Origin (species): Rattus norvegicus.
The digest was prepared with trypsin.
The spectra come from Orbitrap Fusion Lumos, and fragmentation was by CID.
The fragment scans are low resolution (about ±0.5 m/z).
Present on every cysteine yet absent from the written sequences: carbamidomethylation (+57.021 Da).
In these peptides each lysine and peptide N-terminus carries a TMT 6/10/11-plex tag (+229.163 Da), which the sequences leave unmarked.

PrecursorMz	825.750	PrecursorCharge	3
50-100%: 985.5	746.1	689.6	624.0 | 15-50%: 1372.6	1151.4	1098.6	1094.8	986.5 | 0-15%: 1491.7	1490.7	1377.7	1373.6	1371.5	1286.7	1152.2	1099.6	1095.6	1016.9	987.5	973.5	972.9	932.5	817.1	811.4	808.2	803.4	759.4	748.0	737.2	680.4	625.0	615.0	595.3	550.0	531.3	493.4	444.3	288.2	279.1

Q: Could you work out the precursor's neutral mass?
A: Evaluating 3 × (m/z − 1.00728) gives 2474.228 Da.

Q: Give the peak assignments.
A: {"y_2 +IR": 288.2, "y_4 +GV": 444.3, "y_5 +S": 531.3, "y_7 +DL": 759.4, "y_9 +PE": 985.5, "y_9++": 493.4, "y_10 +L": 1098.6, "y_10++": 550.0, "y_12 +GM": 1286.7, "b_6": 803.4, "b_7 +E": 932.5, "b_9++ +EQ": 595.3, "b_10++ +G": 624.0, "b_11 +M": 1377.7, "b_11++": 689.6, "b_12 +L": 1490.7, "b_12++": 746.1, "b_16++": 972.9, "b_17++ +S": 1016.9, "b_19++ +GV": 1094.8, "b_20++ +I": 1151.4, "b_11-H2O++": 680.4, "y_9 M+1": 986.5, "y_10 M+1": 1099.6, "b_12 M+1": 1491.7}

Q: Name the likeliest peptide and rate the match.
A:
* ALSCAAEEQGMLPEDLSGVIR (confidence 99%)

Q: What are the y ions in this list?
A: y2, y4, y5, y7, y9, y10 and y12.

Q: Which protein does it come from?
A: Guanine nucleotide-binding protein G(i) subunit alpha-2 (Gnai2, P04897), residues 109 to 129.